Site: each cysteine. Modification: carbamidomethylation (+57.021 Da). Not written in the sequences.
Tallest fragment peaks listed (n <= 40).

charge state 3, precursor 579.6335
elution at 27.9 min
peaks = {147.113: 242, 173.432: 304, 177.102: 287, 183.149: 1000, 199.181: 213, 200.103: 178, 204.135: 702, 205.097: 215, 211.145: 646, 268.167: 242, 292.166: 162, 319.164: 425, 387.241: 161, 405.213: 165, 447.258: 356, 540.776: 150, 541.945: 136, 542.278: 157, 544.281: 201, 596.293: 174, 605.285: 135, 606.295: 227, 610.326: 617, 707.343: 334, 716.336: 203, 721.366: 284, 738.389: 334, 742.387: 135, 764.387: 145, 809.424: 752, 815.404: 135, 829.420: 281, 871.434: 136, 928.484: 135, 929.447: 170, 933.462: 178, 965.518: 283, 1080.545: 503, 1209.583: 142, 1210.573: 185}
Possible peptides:
1) LPLGFEN(deam)GVAQYKDGK, 99%
Molecular formula: C79H121N19O25; Theoretical neutral mass: 1735.8781 Da; Share of listed intensity explained: 81%; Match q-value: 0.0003; Protein match: Cyclically-permuted mutarotase family protein (HMPREF0397_0509, D5RBC4); Residues: 157-172; Species: Fusobacterium nucleatum; Observed mass: 1735.879 Da
What each peak is: 147.113 (y1), 177.102 (internal-GF-CO), 183.149 (a2), 200.103 (internal-AQ), 204.135 (y2), 205.097 (internal-GF), 211.145 (b2), 268.167 (internal-PLG), 292.166 (internal-YK), 319.164 (y3), 405.213 (y7^2+), 447.258 (y4), 540.776 (y10^2+), 541.945 (y15^3+), 542.278 (y15^3+ M+1), 544.281 (internal-PLGFE), 596.293 (y11-H2O^2+), 605.285 (y11^2+), 610.326 (y5), 707.343 (y13^2+), 721.366 (y6-NH3), 738.389 (y6), 809.424 (y7), 829.420 (b8), 928.484 (b9), 965.518 (y9), 1080.545 (y10), 1209.583 (y11)

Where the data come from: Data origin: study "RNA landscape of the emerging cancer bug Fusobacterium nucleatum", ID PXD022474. The sample derives from Fusobacterium nucleatum subsp. nucleatum ATCC 23726. Proteins alkylated, acetone precipitated and trypsin digested; peptides desalted and analysed by nano LC-MS/MS on an Orbitrap Fusion with PicoView ion source. Sample conditions: strain: ATCC 23726. Digestion enzyme: trypsin. Mass spectrometer: Orbitrap Fusion. Fragmentation method: HCD.